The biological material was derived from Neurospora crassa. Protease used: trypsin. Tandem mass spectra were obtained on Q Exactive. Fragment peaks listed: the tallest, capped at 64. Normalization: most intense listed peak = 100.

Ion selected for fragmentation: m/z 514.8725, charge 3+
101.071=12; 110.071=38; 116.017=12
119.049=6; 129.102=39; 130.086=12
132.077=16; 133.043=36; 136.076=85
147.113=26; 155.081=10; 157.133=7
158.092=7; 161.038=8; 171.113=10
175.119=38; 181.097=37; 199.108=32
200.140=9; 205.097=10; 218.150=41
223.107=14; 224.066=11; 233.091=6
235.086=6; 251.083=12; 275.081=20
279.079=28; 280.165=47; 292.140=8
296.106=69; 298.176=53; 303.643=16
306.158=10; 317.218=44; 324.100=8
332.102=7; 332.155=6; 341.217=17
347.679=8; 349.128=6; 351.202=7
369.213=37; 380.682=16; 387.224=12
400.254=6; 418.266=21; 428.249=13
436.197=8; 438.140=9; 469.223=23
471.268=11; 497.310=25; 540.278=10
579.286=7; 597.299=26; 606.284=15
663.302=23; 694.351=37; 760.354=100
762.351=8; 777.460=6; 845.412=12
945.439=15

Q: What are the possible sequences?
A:
#1 C[Carbamidomethyl]YNC[Carbamidomethyl]GQPGHYMR	confident

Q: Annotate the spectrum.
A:
ion	m/z
Imm-Q	101.07
Imm-H	110.07
a1	133.04
Imm-Y	136.08
y1-NH3	158.09
y1	175.12
PGH internal	292.14
a2	296.11
y4++	303.64
y2	306.16
b2	324.10
NC[Carbamidomethyl]G internal	332.10
y5++	332.16
y6++	380.68
y7-NH3++	436.20
b3	438.14
y3	469.22
y4	606.28
y5	663.30
y6	760.35
y8	945.44

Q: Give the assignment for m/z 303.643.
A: The signal at m/z 303.643 is annotated y4++: the last 4 residues (HYMR), charge 2+.

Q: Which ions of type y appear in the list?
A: y1, y2, y3, y4, y5, y6 and y8.

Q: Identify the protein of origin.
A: Zinc knuckle domain-containing protein (NCU05800, V5ILT0), residues 80 to 91.